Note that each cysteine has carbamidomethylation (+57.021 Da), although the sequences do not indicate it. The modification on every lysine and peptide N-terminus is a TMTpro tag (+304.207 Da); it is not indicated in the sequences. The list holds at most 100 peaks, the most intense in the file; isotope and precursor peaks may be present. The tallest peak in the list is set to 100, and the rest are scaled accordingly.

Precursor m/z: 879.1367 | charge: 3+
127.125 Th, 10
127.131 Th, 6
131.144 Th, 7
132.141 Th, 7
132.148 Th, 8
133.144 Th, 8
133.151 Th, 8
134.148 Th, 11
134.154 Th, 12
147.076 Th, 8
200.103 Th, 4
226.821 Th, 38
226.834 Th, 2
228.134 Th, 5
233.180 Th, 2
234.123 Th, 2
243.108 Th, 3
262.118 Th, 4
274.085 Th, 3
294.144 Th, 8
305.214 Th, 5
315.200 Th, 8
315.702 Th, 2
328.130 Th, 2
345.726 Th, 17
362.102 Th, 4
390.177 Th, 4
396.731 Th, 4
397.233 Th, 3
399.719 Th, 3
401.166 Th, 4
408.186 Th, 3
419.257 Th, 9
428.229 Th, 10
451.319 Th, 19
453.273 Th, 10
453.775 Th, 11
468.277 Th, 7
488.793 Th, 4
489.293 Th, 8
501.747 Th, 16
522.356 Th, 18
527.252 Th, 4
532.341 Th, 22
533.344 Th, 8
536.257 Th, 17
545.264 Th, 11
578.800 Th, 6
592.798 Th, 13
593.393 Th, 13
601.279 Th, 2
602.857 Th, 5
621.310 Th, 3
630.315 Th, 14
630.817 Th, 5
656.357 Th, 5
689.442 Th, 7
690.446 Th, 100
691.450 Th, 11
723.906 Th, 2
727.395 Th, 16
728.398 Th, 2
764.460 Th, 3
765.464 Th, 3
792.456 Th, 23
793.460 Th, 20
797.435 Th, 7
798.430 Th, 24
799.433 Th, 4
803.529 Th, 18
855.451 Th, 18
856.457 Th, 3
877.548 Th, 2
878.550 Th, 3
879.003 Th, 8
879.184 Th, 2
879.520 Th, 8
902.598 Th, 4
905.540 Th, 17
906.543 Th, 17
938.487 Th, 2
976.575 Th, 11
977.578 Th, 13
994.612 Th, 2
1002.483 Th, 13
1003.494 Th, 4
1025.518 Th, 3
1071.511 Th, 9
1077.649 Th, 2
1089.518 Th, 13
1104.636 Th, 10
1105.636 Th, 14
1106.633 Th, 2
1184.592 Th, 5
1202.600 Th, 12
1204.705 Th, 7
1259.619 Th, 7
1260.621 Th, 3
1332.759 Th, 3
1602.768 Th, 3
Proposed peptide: YSTAAGM[Oxidation]SIGIDDMVIPAAK
Est. probability: 0.99
Not ruled out: none close
Modifications: oxidation on M7 | Chemical formula: C103[13C]14H193N23[15N]4O36S2 | Calculated monoisotopic mass: 2634.3894 Da | Mass error: -0.4 ppm | Explained intensity: 49% | Backbone bonds with an ion: 16 of 19 | Protein's organism: Bdellovibrio bacteriovorus | Measured neutral mass: 2634.388 Da | Order not shown by the fragments: S2-T3, I11-D13
Marked peaks: 127.125: reporter | 127.131: reporter | 131.144: reporter | 132.141: reporter | 132.148: reporter | 133.144: reporter | 133.151: reporter | 134.148: reporter | 134.154: reporter | 200.103: int. AAG | 305.214: whole tag | 345.726: y4++ | 362.102: int. DDM | 401.166: int. GIDD | 451.319: y1 | 468.277: b1 | 522.356: y2 | 593.393: y3 | 656.357: b3 | 690.446: y4 | 691.450: y4 M+1 | 727.395: b4 | 728.398: b4 M+1 | 798.430: b5 | 799.433: b5 M+1 | 803.529: y5 | 855.451: b6 | 856.457: b6 M+1 | 902.598: y6 | 938.487: b7-CH4SO | 1002.483: b7 | 1003.494: b7 M+1 | 1025.518: b8-CH4SO | 1071.511: b8-H2O | 1089.518: b8 | 1184.592: b9-H2O | 1202.600: b9 | 1259.619: b10 | 1260.621: b10 M+1 | 1602.768: b13

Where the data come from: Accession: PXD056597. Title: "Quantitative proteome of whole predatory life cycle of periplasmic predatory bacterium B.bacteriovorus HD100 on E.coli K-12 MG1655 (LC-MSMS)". This one is from Bdellovibrio bacteriovorus HD100. Recorded for this sample: strain: HD100 and K-12 MG1655; material: cell pellet; genotype: wild type; medium: Ca/HEPES buffer. Peptides were generated by digestion with trypsin. Source instrument: Orbitrap Fusion Lumos.